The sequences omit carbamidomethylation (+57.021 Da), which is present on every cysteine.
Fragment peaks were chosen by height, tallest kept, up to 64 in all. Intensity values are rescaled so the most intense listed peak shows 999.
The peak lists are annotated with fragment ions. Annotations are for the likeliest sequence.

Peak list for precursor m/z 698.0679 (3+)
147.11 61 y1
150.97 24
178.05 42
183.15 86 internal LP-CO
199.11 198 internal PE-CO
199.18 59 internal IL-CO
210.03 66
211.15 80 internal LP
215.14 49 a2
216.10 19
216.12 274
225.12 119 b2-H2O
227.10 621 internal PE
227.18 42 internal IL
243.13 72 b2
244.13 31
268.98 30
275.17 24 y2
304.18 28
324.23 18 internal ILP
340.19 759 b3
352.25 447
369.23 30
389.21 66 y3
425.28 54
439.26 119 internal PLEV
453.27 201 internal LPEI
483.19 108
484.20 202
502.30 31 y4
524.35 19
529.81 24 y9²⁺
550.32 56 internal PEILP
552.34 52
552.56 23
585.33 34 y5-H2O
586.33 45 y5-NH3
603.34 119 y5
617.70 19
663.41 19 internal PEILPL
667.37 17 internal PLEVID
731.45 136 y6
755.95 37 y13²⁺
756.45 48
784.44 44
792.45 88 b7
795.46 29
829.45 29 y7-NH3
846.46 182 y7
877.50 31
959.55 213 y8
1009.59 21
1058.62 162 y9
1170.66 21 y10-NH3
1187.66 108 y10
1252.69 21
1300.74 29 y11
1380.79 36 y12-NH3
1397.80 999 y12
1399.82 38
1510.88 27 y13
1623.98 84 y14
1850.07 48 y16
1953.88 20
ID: (ac)-SLPEILPLEVIDKTINQK
Probability correct: 99%
PTMs: acetylation on the N-terminus | Theoretical neutral mass: 2091.1827 Da | Backbone bonds with an ion: 16 of 17 | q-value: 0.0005

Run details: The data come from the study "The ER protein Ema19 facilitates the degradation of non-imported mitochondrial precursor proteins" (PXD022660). Species in the dataset: Chlamydomonas reinhardtii and Saccharomyces cerevisiae. Sample conditions: material: cell lysate; medium: full medium with 2% glucose; extract: GFP-Trap co-immunoprecipitation, on-bead tryptic digest. The protease here was trypsin. Which instrument? Q Exactive HF. Processing: isotope clusters collapsed and converted to charge 1; other peaks left as measured.